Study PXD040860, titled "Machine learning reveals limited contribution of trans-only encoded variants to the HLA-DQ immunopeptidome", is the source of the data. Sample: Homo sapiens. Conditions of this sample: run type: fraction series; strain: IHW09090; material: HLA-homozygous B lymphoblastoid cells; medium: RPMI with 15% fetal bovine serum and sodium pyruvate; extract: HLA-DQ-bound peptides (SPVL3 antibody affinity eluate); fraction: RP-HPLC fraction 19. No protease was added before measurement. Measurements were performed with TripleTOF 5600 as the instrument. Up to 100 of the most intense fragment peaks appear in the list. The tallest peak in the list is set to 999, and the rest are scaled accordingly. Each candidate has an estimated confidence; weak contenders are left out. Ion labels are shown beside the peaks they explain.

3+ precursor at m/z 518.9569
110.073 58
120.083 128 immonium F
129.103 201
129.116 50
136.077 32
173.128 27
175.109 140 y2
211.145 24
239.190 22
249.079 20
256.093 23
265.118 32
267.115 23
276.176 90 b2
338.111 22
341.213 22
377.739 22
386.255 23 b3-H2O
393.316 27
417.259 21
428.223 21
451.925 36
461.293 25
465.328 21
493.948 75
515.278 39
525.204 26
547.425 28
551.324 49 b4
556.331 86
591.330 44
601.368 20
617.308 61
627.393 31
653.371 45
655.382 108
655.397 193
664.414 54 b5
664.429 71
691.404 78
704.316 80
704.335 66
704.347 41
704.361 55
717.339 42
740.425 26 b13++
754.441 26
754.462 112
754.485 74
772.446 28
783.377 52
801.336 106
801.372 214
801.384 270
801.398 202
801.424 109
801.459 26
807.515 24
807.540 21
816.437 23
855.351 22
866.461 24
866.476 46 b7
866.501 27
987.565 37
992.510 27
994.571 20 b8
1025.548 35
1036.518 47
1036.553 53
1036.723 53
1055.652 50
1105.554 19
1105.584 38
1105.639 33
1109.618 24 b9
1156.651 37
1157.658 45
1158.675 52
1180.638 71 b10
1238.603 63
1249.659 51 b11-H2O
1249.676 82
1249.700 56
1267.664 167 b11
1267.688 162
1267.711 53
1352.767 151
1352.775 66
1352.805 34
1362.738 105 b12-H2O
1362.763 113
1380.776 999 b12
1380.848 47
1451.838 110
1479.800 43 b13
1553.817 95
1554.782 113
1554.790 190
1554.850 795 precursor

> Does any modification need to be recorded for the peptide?
None to report.

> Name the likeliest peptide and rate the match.
FKKFISDKDASIVG (confident)

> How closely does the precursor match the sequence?
Using the theoretical m/z of 518.9557, one obtains an error of +2.3 ppm.

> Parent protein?
Protein disulfide-isomerase A3 (PDIA3, P30101), residues 145 to 158.

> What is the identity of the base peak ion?
The ion observed at m/z 1380.776 is b12. It represents the first 12 residues (FKKFISDKDASI), charge 1+.

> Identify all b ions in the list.
b2, b4, b5, b7, b8, b9, b10, b11, b12 and b13.